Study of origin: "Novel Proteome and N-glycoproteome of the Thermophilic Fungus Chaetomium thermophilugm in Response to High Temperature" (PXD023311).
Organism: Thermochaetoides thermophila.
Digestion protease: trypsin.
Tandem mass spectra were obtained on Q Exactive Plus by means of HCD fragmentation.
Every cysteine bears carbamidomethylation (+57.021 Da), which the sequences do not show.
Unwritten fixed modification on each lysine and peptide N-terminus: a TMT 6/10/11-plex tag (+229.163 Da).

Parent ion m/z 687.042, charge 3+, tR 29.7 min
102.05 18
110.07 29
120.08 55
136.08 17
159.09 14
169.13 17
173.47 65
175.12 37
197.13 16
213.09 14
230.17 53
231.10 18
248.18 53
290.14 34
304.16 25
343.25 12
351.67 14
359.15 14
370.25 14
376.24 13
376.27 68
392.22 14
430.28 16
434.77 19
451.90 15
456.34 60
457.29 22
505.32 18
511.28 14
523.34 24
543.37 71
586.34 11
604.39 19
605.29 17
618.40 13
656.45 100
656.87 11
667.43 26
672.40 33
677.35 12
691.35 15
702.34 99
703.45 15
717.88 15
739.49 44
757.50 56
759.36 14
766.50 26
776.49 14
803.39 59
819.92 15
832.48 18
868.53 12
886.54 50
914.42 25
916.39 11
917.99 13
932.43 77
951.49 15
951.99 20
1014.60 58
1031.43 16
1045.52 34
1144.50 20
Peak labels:
* 656.45 = b4
* 702.34 = y6
* 932.43 = y8
* 543.37 = b3
* 803.39 = y7
* 1014.60 = b7
* 757.50 = b5
* 230.17 = intact tag
* 886.54 = b6
* 739.49 = b5-H2O
* 175.12 = y1
* 1045.52 = y9
* 290.14 = y2
* 914.42 = y8-H2O
* 102.05 = immonium E
* 231.10 = internal-TE
* 605.29 = y5
* 430.28 = b2
* 213.09 = internal-TE-H2O
* 359.15 = internal-TEQ
* 351.67 = y6^2+
* 868.53 = b6-H2O
Best match: VTLITEQLETPSLDDR (confident)
Modified residues: only the fixed ones | Formula: C86[13C]4H152N21[15N]O32 | Explained intensity: 50% | Bonds covered: 12 of 15 | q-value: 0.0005 | Source protein: Ubiquitin carboxyl-terminal hydrolase-like protein (CTHT_0026420, G0S6J3) | Observed mass: 2058.104 Da | Order taken from the database: V1-T2, S12-D14